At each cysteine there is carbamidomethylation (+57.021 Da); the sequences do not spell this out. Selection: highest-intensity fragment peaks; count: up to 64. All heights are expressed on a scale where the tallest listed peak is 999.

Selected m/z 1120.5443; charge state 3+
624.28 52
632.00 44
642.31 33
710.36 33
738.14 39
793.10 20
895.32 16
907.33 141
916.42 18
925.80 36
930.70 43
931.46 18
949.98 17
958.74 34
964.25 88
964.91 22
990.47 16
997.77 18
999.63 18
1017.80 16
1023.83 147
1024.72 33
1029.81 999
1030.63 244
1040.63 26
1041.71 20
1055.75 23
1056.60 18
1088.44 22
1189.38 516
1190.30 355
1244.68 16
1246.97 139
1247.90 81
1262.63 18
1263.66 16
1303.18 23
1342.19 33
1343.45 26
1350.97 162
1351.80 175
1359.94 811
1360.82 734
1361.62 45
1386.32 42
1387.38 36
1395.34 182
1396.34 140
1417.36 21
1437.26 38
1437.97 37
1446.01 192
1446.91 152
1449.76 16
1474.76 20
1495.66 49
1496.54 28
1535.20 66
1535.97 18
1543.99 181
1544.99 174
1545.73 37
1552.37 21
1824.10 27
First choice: CLPVTAPEN(+0.98)GKIVSSAMEPDREYHFGQAVR (prob. 0.80)
Measured neutral mass: 3358.611 Da
Fragment annotation: 624.28 b6-H2O | 642.31 b6 | 738.14 y12^2+ | 930.70 y25^3+ | 964.25 y26^3+ | 1029.81 y28^3+ or b28^3+ | 1088.44 y9-H2O | 1189.38 y21^2+ | 1246.97 y22^2+ | 1262.63 y10 | 1342.19 b24^2+ | 1350.97 y24-H2O^2+ or y24-NH3^2+ | 1359.94 y24^2+ | 1386.32 y25-H2O^2+ | 1395.34 y25^2+ | 1446.01 y26^2+ | 1474.76 y12 | 1543.99 y28^2+ or b28^2+

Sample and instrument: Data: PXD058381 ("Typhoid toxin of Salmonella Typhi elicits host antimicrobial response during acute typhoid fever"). Source organism: Homo sapiens. Recorded for this sample: material: blood plasma, immunodepleted of 14 abundant proteins. Digestion was done with trypsin. MS2 spectra: CID, acquired on LTQ Orbitrap Elite. Fragments were measured at unit resolution, so match them within 0.5 m/z.